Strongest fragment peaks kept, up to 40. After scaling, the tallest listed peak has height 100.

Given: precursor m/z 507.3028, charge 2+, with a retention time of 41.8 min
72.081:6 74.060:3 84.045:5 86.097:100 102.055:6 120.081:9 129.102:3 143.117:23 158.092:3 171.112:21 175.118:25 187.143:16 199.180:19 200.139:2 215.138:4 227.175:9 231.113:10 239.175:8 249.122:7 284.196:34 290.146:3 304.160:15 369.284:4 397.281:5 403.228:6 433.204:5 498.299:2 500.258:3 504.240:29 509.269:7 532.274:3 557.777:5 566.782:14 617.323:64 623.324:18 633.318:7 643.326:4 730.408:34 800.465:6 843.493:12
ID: GLLIIAEER, probability 99%
Formula: C45H80N12O14
Error: -0.6 ppm
Bond coverage: 7 of 8
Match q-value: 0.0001
Order taken from the database: G1-L2
Annotated peaks: 84.045 (imm. E-H2O), 86.097 (imm. L/I), 102.055 (imm. E), 143.117 (a2), 158.092 (y1-NH3), 171.112 (b2), 175.118 (y1), 199.180 (int. LL-CO), 227.175 (int. LL), 284.196 (b3), 304.160 (y2), 369.284 (a4), 397.281 (b4), 433.204 (y3), 498.299 (precursor-H2O 2+), 504.240 (y4), 617.323 (y5), 730.408 (y6), 843.493 (y7)

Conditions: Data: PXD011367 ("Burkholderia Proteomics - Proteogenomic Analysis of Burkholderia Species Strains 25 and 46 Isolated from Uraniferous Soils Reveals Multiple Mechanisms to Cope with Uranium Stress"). The sample material stems from Burkholderia sp. H5.7(2011). Sample conditions: strain: SRS-46; genome: SAMN08567954; material: cells; treatment: uranyl nitrate; dose: 1000 µM uranium; time: 1 day; medium: 4 M medium with 0.04% yeast extract. Proteolysis was carried out with trypsin. These spectra were measured on Q Exactive.